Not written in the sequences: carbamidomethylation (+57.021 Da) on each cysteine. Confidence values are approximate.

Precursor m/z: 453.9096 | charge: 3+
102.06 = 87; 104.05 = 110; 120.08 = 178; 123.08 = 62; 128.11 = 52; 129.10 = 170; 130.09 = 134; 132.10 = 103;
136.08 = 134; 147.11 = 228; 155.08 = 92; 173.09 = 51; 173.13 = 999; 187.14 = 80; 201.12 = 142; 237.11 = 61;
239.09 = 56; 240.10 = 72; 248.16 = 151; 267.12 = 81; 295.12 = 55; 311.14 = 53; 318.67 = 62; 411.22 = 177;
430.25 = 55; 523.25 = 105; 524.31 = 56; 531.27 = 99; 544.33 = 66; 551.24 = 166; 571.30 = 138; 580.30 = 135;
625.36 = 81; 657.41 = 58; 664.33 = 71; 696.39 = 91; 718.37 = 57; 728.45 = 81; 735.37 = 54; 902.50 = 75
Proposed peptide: SIEQAIATIYTK with a sodium ion in place of a proton (+21.982 Da); the site is not settled
How sure: 90%
Precursor neutral mass: 1358.707 Da
Labelled peaks: {"y1 +K": 147.11, "y2 +T": 248.16, "y3 +Y": 411.22, "y5 +TI": 625.36, "y6 +A": 696.39, "y10(2+)": 580.30, "b2 +SI": 201.12, "b5 +E(na)QA": 551.24, "b6 +I": 664.33, "b7 +A": 735.37, "y1-H2O": 129.10, "y1-NH3": 130.09, "y10-H2O(2+)": 571.30, "a2": 173.13, "a5": 523.25, "internal AT-H2O": 155.08, "internal AT": 173.09, "immonium Y": 136.08}

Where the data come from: Species: Giardia lamblia ATCC 50803. Proteomic comparison of two UV-mutagenesis-derived, in vitro selected metronidazole-resistant Giardia intestinalis lines (M1, M2) and a spontaneous sensitive revertant (M1NR) with their parental line WB-C6, to find changes underlying metronidazole resistance. Four replicates per line were grown without metronidazole; M1 was also grown with 20 µM metronidazole. Conditions of this sample: material: trophozoite cells; medium: TYI-S-33; strain: WB-C6; genotype: parental, metronidazole sensitive. The sample was digested using trypsin. The fragmentation method was HCD, and the measurements were made on Q Exactive Plus.